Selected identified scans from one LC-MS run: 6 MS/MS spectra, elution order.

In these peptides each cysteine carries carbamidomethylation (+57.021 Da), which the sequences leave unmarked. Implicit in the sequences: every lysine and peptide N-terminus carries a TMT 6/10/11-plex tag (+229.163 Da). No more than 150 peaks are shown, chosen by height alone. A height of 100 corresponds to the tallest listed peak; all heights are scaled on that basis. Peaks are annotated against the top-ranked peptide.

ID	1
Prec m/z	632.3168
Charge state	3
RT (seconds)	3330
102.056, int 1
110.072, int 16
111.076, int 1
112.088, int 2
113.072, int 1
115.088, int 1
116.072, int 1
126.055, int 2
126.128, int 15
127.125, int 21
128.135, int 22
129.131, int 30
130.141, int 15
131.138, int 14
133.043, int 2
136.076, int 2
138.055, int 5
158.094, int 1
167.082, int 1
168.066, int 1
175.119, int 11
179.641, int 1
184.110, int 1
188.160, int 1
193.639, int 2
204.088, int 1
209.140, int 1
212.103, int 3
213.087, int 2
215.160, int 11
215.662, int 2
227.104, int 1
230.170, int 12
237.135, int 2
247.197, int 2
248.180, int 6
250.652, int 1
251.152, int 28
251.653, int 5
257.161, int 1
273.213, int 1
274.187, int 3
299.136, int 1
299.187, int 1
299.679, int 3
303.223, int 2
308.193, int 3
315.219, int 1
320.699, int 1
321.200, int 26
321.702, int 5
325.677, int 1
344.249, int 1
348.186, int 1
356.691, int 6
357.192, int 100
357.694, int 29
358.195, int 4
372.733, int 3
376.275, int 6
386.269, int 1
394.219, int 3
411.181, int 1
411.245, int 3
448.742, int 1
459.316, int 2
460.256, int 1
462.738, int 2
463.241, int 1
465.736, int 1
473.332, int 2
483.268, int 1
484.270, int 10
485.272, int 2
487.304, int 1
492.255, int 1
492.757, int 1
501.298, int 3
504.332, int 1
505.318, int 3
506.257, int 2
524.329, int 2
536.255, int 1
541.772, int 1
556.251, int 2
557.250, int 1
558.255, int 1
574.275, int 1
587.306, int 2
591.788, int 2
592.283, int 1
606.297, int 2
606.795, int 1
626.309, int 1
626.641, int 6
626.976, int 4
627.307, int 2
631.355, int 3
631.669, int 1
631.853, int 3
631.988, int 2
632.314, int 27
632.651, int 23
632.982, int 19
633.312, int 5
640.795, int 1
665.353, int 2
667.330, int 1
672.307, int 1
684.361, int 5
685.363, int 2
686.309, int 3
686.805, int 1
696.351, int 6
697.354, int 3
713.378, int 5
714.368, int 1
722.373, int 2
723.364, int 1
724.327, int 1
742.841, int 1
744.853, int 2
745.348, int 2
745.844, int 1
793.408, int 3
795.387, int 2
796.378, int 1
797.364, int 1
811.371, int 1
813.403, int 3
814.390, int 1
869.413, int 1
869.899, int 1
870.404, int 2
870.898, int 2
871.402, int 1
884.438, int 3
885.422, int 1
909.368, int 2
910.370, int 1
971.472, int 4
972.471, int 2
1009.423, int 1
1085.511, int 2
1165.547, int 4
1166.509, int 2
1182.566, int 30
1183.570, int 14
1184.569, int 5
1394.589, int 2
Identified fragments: 357.192: b4^2+, 129.131: reporter ion, 1182.566: y10, 357.694: b4^2+ M+1, 251.152: b2^2+, 632.314: parent^3+, 632.651: parent^3+ M+1, 128.135: reporter ion, 127.125: reporter ion, 632.982: parent^3+ M+2, 110.072: imm. H, 126.128: reporter ion, 130.141: reporter ion, 1183.570: y10 M+1, 131.138: reporter ion, 230.170: whole tag, 175.119: y1, 484.270: b2-17, 626.641: parent-17^3+, 696.351: b4-17, 633.312: parent^3+ M+3, 684.361: y5, 713.378: b4, 1184.569: y10 M+2, 251.653: b2^2+ M+1, 1165.547: y10-17, 971.472: y8, 358.195: b4^2+ M+2, 626.976: parent-17^3+ M+1, 813.403: y6, 411.245: y3, 793.408: b5-17, 394.219: y3-17, 274.187: y2, 212.103: int(PN), 299.679: b3^2+, 686.309: b10^2+, 501.298: b2, 884.438: y7, 697.354: b4-17 M+1, 193.639: b1^2+, 462.738: b6^2+, 606.297: b9^2+, 627.307: parent-17^3+ M+2, 133.043: imm. C(cam), 213.087: int(DP), 685.363: y5 M+1, 1085.511: y9, 972.471: y8 M+1, 591.788: y10^2+, 506.257: b7^2+, 524.329: y4, 795.387: y6-18, 485.272: b2-17 M+1, 237.135: int(HV), 411.181: int(CLH), 348.186: b4-18^2+, 626.309: parent-18^3+, 541.772: b8^2+, 686.805: b10^2+ M+1, 158.094: y1-17, 102.056: imm. E, 606.795: b9^2+ M+1, 386.269: b1, 209.140: int(HV-28), 299.136: int(PNS), 463.241: b6^2+ M+1, 257.161: y2-17, 796.378: y6-17, 667.330: y5-17, 111.076: imm. H M+1
Peptide call: RDPDPNSAECLHVR
Conf.: firm
PTMs: only the fixed ones | Molecular formula: C75[13C]4H128N25[15N]O26S | Residues the ladder does not order: none

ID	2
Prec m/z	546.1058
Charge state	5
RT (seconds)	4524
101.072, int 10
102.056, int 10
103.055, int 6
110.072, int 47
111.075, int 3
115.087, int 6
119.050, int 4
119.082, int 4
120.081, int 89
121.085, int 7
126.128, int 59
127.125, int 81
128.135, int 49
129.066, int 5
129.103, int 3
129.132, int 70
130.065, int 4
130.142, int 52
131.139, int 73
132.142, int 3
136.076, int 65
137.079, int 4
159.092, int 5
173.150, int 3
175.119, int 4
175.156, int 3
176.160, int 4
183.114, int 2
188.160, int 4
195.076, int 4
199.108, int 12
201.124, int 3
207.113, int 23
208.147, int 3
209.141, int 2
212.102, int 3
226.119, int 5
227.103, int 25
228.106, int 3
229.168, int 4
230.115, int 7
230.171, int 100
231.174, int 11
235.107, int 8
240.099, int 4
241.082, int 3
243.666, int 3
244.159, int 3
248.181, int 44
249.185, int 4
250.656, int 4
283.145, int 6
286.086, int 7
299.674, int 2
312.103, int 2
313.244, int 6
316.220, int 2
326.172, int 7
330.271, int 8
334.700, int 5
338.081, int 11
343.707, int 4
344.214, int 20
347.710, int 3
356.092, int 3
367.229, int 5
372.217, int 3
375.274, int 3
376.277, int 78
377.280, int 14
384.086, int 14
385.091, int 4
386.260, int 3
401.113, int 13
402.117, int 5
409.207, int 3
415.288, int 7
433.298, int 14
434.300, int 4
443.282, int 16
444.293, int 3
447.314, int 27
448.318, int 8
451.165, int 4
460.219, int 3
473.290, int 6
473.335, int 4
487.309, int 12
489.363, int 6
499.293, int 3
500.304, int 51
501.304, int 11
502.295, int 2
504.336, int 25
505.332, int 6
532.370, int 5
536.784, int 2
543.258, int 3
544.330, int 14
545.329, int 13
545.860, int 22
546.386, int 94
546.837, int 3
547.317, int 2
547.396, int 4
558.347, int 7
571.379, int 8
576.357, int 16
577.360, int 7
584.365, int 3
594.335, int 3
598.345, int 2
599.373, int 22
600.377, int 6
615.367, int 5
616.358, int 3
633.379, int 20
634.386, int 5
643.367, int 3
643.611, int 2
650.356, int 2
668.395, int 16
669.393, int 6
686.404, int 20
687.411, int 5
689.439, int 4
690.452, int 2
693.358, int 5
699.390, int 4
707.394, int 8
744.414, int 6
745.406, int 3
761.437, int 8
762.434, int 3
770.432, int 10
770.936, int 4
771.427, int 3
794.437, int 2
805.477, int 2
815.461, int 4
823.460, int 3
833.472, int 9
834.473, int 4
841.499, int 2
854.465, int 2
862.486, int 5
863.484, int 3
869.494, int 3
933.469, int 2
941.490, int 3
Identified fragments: 230.171: whole tag, 120.081: imm. F, 127.125: reporter ion, 376.277: y1, 131.139: reporter ion, 129.132: reporter ion, 136.076: imm. Y, 126.128: reporter ion, 130.142: reporter ion, 500.304: b3, 128.135: reporter ion, 227.103: int(PE), 504.336: y2, 207.113: int(SF-28), 599.373: b4, 344.214: b1, 633.379: y3, 686.404: b5, 668.395: b5-18, 443.282: b2, 544.330: int(ADK), 377.280: y1 M+1, 487.309: y2-17, 199.108: int(PE-28), 231.174: whole tag M+1, 501.304: b3 M+1, 102.056: imm. E, 770.432: b10^2+, 101.072: imm. Q, 833.472: b6, 707.394: int(YADK), 761.437: y4, 235.107: int(SF), 571.379: a4, 326.172: int(PEV), 230.115: int(TQ), 121.085: imm. F M+1, 415.288: a2, 669.393: b5-18 M+1, 744.414: y4-17, 473.290: int(DK), 600.377: b4 M+1, 862.486: y5, 634.386: y3 M+1, 687.411: b5 M+1, 615.367: y3-18, 770.936: b10^2+ M+1, 699.390: int(DKPE), 137.079: imm. Y M+1, 834.473: b6 M+1, 815.461: b6-18, 372.217: y4-18^2+, 584.365: int(KPE), 212.102: int(TQ-18), 132.142: reporter ion M+1, 244.159: y2-17^2+, 616.358: y3-17, 863.484: y5 M+1, 201.124: int(VT), 228.106: int(PE) M+1, 762.434: y4 M+1, 316.220: a1, 183.114: int(VT-18), 805.477: a6
Peptide call: NVGVSFYADKPEVTQEQK
Conf.: firm
PTMs: only the fixed ones | Molecular formula: C114[13C]12H199N26[15N]3O37 | Residues the ladder does not order: Y7-K10, P11-V13

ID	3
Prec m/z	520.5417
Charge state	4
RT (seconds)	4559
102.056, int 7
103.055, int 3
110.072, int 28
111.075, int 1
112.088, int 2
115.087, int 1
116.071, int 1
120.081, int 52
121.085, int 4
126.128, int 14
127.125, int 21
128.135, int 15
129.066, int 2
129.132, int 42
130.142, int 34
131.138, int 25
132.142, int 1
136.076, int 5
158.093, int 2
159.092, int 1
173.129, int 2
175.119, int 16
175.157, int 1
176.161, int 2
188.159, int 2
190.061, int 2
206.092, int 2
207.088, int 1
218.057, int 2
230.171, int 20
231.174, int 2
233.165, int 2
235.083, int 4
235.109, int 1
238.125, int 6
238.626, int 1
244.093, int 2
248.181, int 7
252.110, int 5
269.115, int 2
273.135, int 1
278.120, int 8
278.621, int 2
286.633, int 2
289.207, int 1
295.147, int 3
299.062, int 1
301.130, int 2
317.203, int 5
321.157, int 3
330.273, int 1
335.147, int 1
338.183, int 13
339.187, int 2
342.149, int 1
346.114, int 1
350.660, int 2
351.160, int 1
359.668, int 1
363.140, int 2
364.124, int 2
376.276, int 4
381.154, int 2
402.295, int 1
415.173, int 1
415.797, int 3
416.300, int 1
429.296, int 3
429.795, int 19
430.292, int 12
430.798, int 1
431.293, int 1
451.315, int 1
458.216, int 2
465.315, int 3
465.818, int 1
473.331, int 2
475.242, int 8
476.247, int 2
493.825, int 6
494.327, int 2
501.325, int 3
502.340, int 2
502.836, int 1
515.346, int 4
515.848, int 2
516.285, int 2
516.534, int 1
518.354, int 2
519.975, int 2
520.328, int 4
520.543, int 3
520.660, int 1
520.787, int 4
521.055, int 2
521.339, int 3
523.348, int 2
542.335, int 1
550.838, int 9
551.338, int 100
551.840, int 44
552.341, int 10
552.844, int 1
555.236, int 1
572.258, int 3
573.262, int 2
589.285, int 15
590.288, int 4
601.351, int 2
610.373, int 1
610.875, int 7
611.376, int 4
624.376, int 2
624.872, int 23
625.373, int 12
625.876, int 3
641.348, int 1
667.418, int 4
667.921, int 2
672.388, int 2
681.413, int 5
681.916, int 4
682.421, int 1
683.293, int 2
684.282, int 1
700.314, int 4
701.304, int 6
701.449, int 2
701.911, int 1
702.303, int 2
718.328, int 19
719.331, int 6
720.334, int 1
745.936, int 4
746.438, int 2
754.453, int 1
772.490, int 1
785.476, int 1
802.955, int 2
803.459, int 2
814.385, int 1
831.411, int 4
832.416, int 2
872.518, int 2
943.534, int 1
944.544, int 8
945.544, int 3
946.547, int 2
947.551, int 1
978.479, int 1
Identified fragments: 551.338: b7^2+, 120.081: imm. F, 551.840: b7^2+ M+1, 129.132: reporter ion, 130.142: reporter ion, 110.072: imm. H, 131.138: reporter ion, 624.872: b8^2+, 127.125: reporter ion, 230.171: whole tag, 429.795: b4^2+, 718.328: y5, 175.119: y1, 589.285: y4, 128.135: reporter ion, 126.128: reporter ion, 338.183: y2, 625.373: b8^2+ M+1, 552.341: b7^2+ M+2, 475.242: y3, 102.056: imm. E, 493.825: b6^2+, 238.125: y3^2+, 719.331: y5 M+1, 701.304: y5-17, 681.413: b9^2+, 136.076: imm. Y, 252.110: int(NH), 317.203: b1, 121.085: imm. F M+1, 745.936: b10^2+, 590.288: y4 M+1, 831.411: y6, 681.916: b9^2+ M+1, 700.314: y5-18, 465.315: b5^2+, 572.258: y4-17, 501.325: b3, 625.876: b8^2+ M+2, 520.543: parent^4+, 295.147: y4^2+, 321.157: y2-17, 301.130: int(HY), 158.093: y1-17, 244.093: int(EN), 363.140: int(ENH-18), 473.331: a3, 494.327: b6^2+ M+1, 746.438: b10^2+ M+1, 381.154: int(ENH), 458.216: y3-17, 112.088: imm. R-17, 350.660: y5-18^2+, 702.303: y5-17 M+1, 516.285: parent-17^4+, 601.351: int(KAGD), 129.066: int(AG), 231.174: whole tag M+1, 339.187: y2 M+1, 803.459: b11^2+ M+1, 476.247: y3 M+1, 573.262: y4-17 M+1, 802.955: b11^2+, 832.416: y6 M+1, 286.633: y4-17^2+, 516.534: parent-17^4+ M+1, 465.818: b5^2+ M+1, 273.135: int(HY-28), 402.295: a2, 238.626: y3^2+ M+1, 552.844: b7^2+ M+3, 814.385: y6-17, 351.160: y5-18^2+ M+1, 111.075: imm. H M+1, 415.173: int(NHY), 978.479: y7, 720.334: y5 M+2, 289.207: a1, 682.421: b9^2+ M+2, 359.668: y5^2+, 542.335: b7-18^2+, 132.142: reporter ion M+1
Peptide call: SIAKAGDFLENHYR
Conf.: firm
PTMs: only the fixed ones | Molecular formula: C88[13C]8H149N23[15N]2O26 | Residues the ladder does not order: I2-A3

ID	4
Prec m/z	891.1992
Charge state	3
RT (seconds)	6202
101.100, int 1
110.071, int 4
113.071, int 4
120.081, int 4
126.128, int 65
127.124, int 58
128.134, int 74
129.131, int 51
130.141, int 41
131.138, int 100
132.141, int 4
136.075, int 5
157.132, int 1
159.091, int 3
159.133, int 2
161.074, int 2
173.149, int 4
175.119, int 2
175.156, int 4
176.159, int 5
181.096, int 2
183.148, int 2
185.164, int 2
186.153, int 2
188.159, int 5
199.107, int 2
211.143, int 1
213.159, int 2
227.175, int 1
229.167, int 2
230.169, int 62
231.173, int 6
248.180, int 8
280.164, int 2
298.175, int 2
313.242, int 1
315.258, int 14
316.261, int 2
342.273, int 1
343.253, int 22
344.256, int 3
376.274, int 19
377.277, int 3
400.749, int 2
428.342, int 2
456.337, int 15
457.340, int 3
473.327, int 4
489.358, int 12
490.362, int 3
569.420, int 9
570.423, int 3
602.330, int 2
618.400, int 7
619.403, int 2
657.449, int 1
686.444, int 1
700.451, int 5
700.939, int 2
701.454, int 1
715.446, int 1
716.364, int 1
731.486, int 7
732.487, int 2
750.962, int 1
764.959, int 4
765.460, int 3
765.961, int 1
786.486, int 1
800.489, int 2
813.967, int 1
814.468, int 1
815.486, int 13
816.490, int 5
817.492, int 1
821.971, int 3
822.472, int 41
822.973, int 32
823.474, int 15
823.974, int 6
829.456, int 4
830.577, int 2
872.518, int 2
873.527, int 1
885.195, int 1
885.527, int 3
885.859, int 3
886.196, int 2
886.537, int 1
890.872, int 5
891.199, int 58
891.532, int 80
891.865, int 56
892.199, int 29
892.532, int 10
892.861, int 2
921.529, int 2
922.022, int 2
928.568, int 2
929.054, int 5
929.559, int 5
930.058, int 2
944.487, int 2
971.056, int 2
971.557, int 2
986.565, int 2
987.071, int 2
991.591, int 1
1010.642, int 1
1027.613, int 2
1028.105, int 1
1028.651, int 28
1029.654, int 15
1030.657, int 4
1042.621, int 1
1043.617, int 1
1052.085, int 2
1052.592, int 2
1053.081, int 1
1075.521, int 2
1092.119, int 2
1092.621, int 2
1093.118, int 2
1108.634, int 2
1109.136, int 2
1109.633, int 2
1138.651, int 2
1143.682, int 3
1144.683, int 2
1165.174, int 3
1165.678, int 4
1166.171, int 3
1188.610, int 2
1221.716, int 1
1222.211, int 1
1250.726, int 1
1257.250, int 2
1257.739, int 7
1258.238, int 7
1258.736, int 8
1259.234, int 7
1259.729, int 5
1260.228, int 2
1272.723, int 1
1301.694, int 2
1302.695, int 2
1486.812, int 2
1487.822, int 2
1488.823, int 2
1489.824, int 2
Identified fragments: 131.138: reporter ion, 891.532: parent^3+ M+1, 128.134: reporter ion, 126.128: reporter ion, 230.169: whole tag, 127.124: reporter ion, 891.199: parent^3+, 891.865: parent^3+ M+2, 129.131: reporter ion, 130.141: reporter ion, 822.472: b10^2+, 822.973: b10^2+ M+1, 892.199: parent^3+ M+3, 1028.651: y7, 343.253: b1, 376.274: y1, 456.337: b2, 823.474: b10^2+ M+2, 1029.654: y7 M+1, 315.258: a1, 815.486: b5, 489.358: y2, 569.420: b3, 618.400: y3, 731.486: y4, 231.173: whole tag M+1, 823.974: b10^2+ M+3, 929.559: y12^2+ M+1, 929.054: y12^2+, 700.451: b4, 816.490: b5 M+1, 764.959: b9^2+, 132.141: reporter ion M+1, 1165.678: y16^2+ M+1, 1030.657: y7 M+2, 457.340: b2 M+1, 885.859: parent-17^3+ M+1, 885.527: parent-17^3+, 344.256: b1 M+1, 1165.174: y16^2+, 1143.682: y8, 377.277: y1 M+1, 490.362: y2 M+1, 1166.171: y16^2+ M+2, 765.460: b9^2+ M+1, 570.423: b3 M+1, 732.487: y4 M+1, 1092.119: b15^2+, 1109.136: y15^2+ M+1, 199.107: int(PT), 1092.621: b15^2+ M+1, 930.058: y12^2+ M+2, 1052.592: y14^2+ M+1, 872.518: y11^2+, 971.056: b13^2+, 1108.634: y15^2+, 971.557: b13^2+ M+1, 886.196: parent-17^3+ M+2, 619.403: y3 M+1, 928.568: b6, 986.565: y13^2+, 185.164: int(VL-28), 316.261: a1 M+1, 280.164: int(PTV-18), 298.175: int(PTV), 1027.613: b14^2+, 1109.633: y15^2+ M+2, 428.342: a2, 1093.118: b15^2+ M+2, 213.159: int(VL), 922.022: b12^2+ M+1, 921.529: b12^2+, 1052.085: y14^2+, 181.096: int(PT-18), 602.330: int(KED), 987.071: y13^2+ M+1, 1144.683: y8 M+1, 885.195: parent-18^3+, 701.454: b4 M+1, 814.468: b10-17^2+ M+1, 1272.723: y9, 813.967: b10-17^2+, 1042.621: b7, 227.175: int(LL), 1043.617: b7 M+1, 817.492: b5 M+2, 1010.642: y7-18, 765.961: b9^2+ M+2, 886.537: parent-17^3+ M+3
Peptide call: ILLMDLNKEDPTVLELK
Conf.: firm
PTMs: only the fixed ones | Molecular formula: C113[13C]12H214N23[15N]3O34S | Residues the ladder does not order: P11-T12

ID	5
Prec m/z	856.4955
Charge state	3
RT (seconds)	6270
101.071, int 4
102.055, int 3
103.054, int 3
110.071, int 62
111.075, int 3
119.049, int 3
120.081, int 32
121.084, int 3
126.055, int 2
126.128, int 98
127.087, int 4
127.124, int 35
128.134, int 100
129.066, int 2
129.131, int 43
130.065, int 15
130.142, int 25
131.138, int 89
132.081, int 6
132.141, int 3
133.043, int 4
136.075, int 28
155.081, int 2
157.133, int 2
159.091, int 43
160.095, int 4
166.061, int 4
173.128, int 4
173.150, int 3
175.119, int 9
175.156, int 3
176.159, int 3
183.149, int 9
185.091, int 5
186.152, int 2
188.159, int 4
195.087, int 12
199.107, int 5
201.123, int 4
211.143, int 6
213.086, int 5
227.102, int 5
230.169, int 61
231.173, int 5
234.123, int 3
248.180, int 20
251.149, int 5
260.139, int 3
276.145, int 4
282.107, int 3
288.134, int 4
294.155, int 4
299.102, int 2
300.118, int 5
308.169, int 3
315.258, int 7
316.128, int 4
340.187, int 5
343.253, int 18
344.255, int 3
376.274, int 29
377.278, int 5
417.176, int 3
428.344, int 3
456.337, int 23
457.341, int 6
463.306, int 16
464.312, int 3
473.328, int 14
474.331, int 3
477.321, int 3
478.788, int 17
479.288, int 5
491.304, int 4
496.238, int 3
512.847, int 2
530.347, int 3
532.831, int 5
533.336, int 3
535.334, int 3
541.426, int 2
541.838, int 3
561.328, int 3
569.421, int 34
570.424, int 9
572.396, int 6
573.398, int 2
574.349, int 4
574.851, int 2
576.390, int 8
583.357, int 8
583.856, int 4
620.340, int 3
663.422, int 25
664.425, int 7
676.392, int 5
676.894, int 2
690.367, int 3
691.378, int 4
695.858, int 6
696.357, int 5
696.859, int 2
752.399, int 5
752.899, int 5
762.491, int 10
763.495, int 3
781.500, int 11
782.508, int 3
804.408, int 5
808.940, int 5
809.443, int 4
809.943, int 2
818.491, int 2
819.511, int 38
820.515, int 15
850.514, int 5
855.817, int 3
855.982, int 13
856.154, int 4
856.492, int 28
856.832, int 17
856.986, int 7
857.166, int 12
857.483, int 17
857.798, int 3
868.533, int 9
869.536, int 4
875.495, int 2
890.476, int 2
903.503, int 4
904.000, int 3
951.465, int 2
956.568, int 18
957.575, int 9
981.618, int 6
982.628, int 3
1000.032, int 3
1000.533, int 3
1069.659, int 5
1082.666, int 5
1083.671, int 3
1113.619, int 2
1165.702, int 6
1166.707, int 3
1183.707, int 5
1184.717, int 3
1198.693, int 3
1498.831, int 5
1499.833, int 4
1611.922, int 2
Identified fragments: 128.134: reporter ion, 126.128: reporter ion, 131.138: reporter ion, 110.071: imm. H, 230.169: whole tag, 129.131: reporter ion, 159.091: imm. W, 819.511: y6, 127.124: reporter ion, 569.421: b3, 376.274: y1, 856.492: parent^3+, 663.422: y4, 130.142: reporter ion, 456.337: b2, 956.568: y7, 343.253: b1, 856.832: parent^3+ M+1, 478.788: y7^2+, 463.306: y2, 820.515: y6 M+1, 857.166: parent^3+ M+2, 195.087: int(HG), 781.500: b5, 762.491: y5, 570.424: b3 M+1, 868.533: b6, 957.575: y7 M+1, 183.149: int(LP-28), 576.390: y3, 315.258: a1, 664.425: y4 M+1, 211.143: int(LP), 457.341: b2 M+1, 981.618: b7, 1165.702: b9-18, 185.091: int(PD-28), 231.173: whole tag M+1, 479.288: y7^2+ M+1, 1183.707: b9, 850.514: b6-18, 300.118: int(PDS), 213.086: int(PD), 1082.666: b8, 251.149: int(IH), 377.278: y1 M+1, 1069.659: y8, 1498.831: b11, 903.503: b14^2+, 316.128: int(WE), 1499.833: b11 M+1, 160.095: imm. W M+1, 173.128: int(SL-28), 869.536: b6 M+1, 288.134: int(TW), 294.155: int(HGV), 201.123: int(SL), 132.141: reporter ion M+1, 102.055: imm. E, 1166.707: b9-18 M+1, 111.075: imm. H M+1, 782.508: b5 M+1, 1000.533: y16^2+ M+1, 344.255: b1 M+1, 282.107: int(PDS-18), 464.312: y2 M+1, 1083.671: b8 M+1, 1198.693: y9, 308.169: int(IHG), 535.334: y8^2+, 763.495: y5 M+1, 904.000: b14^2+ M+1, 260.139: int(TW-28), 1000.032: y16^2+, 1184.717: b9 M+1, 982.628: b7 M+1, 428.344: a2, 417.176: int(TWE), 541.426: a3, 1611.922: b12
Peptide call: LLLPDSLTTWEIHGVSLSK
Conf.: good
PTMs: only the fixed ones | Molecular formula: C113[13C]8H197N25[15N]2O33 | Residues the ladder does not order: P4-D5

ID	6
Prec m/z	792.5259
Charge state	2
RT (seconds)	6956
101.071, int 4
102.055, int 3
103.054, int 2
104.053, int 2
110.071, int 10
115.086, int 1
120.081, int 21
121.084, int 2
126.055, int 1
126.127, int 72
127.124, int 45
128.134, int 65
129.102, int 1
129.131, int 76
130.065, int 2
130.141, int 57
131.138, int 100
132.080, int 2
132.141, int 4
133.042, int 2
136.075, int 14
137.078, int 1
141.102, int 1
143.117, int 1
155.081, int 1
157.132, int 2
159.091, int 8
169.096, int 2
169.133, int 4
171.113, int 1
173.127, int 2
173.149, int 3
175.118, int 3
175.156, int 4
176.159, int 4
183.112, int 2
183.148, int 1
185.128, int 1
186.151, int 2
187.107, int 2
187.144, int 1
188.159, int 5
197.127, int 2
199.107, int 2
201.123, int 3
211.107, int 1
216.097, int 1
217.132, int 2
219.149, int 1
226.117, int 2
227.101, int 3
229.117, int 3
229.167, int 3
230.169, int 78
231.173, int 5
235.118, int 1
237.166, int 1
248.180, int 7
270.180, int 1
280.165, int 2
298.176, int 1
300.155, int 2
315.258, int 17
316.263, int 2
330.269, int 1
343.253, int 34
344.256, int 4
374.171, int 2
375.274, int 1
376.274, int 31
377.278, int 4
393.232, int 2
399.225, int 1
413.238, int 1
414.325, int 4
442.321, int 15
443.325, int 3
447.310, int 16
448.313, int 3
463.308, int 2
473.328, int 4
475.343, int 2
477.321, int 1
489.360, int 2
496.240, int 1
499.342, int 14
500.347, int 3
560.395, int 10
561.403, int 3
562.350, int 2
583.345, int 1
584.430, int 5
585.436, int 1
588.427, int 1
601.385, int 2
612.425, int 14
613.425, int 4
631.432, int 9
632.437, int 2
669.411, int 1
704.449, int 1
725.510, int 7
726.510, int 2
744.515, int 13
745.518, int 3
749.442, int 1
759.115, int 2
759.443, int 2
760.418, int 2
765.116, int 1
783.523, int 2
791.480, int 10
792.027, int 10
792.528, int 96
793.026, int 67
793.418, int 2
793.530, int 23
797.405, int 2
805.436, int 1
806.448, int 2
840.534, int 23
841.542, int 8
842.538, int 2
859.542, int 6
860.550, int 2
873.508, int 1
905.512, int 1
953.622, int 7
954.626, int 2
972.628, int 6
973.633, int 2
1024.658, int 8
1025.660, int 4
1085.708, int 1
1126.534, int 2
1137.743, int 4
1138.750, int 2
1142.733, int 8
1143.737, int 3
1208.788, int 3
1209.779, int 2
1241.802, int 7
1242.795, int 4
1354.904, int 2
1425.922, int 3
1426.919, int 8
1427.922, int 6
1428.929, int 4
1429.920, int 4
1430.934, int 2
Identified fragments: 131.138: reporter ion, 792.528: parent^2+, 230.169: whole tag, 129.131: reporter ion, 126.127: reporter ion, 793.026: parent^2+ M+1, 128.134: reporter ion, 130.141: reporter ion, 127.124: reporter ion, 343.253: b1, 376.274: y1, 793.530: parent^2+ M+2, 840.534: b6, 315.258: a1, 447.310: y2, 442.321: b2, 499.342: b3, 612.425: b4, 744.515: y5, 560.395: y3, 631.432: y4, 1024.658: b8, 1142.733: y9, 841.542: b6 M+1, 953.622: b7, 725.510: b5, 1241.802: y10, 859.542: y6, 972.628: y7, 231.173: whole tag M+1, 584.430: a4, 613.425: y4-18, 1137.743: b9, 377.278: y1 M+1, 132.141: reporter ion M+1, 1025.660: b8 M+1, 1242.795: y10 M+1, 344.256: b1 M+1, 414.325: a2, 745.518: y5 M+1, 201.123: int(LD-28), 1143.737: y9 M+1, 229.117: int(LD), 500.347: b3 M+1, 448.313: y2 M+1, 443.325: b2 M+1, 561.403: y3 M+1, 1208.788: b10, 632.437: y4 M+1, 783.523: parent-18^2+, 973.633: y7 M+1, 860.550: y6 M+1, 954.626: b7 M+1, 726.510: b5 M+1, 1138.750: b9 M+1, 316.263: a1 M+1, 157.132: int(LA-28), 300.155: int(DLA), 143.117: int(GL-28), 270.180: int(VGL), 399.225: int(GLLD), 413.238: int(LDLA), 171.113: int(GL), 1085.708: y8, 185.128: int(LA), 585.436: a4 M+1
Peptide call: LVGLLDLALAK
Conf.: firm
PTMs: only the fixed ones | Molecular formula: C69[13C]8H136N14[15N]2O18 | Residues the ladder does not order: none

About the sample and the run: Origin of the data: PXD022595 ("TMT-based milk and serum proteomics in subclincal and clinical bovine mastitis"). Sample: Bos taurus. Naturally occurring bovine mastitis was studied by quantifying milk and serum proteome changes in healthy cows, cows with subclinical mastitis and cows with clinical mastitis. Samples from individual cows were TMT sixplex labelled together with a pooled internal standard and analysed by shotgun LC-MS/MS; these runs are the serum sets. BCA protein assay; 35 µg protein reduced (DTT), alkylated (IAA), acetone-precipitated, trypsin-digested; TMT sixplex labelling with pooled internal standard; DDA LC-MS/MS on Q Exactive. Conditions of this sample: material: serum. Proteins were digested with trypsin. Instrument of acquisition: Q Exactive.